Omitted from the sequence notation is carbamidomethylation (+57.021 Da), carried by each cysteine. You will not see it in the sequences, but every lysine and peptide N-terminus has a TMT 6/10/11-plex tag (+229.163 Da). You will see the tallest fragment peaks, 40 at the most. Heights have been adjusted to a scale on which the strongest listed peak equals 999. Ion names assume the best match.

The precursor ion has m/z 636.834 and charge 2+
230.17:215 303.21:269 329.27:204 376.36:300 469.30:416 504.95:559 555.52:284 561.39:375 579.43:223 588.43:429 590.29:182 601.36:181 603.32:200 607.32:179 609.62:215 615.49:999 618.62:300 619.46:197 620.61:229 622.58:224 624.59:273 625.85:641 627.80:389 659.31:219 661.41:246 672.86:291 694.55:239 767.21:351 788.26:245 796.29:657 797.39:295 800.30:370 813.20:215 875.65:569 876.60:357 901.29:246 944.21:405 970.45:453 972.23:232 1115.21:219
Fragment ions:
mz,ion
303.21,y3+
329.27,b1+
579.43,y5+ or a3+
607.32,b3+
627.80,precursor-H2O++
694.55,b4+
813.20,y7+
944.21,y8+
970.45,b6+
Peptide candidates: {"VMFSFEAGR": "98%"}
Modifications: only the fixed ones
From protein: Docking protein 1 (DOK1, Q99704)
Location: 214-222
Species: Homo sapiens
Precursor neutral mass: 1271.653 Da
Residues the ladder does not order: F5-E6, A7-R9

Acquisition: The sample was prepared from Homo sapiens. Conditions of this sample: run type: fraction series; material: hiPSC-derived pancreatic endocrine cells and adult pancreatic islets (mixed in TMT pool); extract: basic pH reversed-phase peptide fraction. Proteins were proteolysed with trypsin. MS instrument: Orbitrap Fusion | fragmentation: CID. Fragment m/z values are accurate only to about 0.5.